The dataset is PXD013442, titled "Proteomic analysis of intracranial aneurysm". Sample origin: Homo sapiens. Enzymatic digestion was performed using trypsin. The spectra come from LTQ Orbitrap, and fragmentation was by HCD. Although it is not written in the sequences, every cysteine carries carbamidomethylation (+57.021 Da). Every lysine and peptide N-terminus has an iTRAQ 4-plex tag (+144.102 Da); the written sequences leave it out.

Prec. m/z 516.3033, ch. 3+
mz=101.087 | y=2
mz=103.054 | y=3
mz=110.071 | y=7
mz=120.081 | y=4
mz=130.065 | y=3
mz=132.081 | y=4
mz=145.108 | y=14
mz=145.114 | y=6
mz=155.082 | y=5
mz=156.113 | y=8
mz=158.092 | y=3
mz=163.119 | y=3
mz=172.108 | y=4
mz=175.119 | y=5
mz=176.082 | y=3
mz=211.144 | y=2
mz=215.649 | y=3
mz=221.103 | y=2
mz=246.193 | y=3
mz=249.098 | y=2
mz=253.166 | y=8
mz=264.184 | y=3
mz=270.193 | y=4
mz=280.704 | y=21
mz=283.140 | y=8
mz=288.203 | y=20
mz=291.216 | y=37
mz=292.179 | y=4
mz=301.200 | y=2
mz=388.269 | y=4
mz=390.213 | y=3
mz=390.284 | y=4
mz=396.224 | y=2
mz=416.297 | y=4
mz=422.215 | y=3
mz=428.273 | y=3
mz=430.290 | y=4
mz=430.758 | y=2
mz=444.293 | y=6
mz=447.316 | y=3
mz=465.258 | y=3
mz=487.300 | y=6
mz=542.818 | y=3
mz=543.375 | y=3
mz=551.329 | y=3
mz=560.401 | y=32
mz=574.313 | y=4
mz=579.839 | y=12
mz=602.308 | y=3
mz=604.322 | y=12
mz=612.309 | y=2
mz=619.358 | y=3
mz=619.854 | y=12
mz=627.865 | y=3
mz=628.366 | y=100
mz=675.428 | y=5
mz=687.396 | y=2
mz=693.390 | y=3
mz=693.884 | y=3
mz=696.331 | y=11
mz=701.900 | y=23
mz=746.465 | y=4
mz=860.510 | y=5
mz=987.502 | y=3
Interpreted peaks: 291.216 is y1; 447.316 is y2; 560.401 is y3; 280.704 is y3++; 675.428 is y4; 746.465 is y5; 860.510 is y6; 430.758 is y6++; 487.300 is y7++; 551.329 is y8++; 579.839 is y9++; 628.366 is y10++; 292.179 is b1; 574.313 is b4; 687.396 is b5; 987.502 is b8; 430.290 is y2-NH3; 215.649 is y2-NH3++; 543.375 is y3-NH3; 542.818 is y8-NH3++; 619.358 is y10-H2O++; 619.854 is y10-NH3++; 264.184 is a1; 155.082 is PG internal; 270.193 is LR internal; 283.140 is PGQ internal; 396.224 is PGQL internal; 120.081 is imm F; 145.108 is tag ion
Leading candidate: FPGQLNADLRK, probability 99%
Precursor mass error: +0.6 ppm; Intensity explained: 63%; Bond coverage: 10 of 10; Order taken from the database: none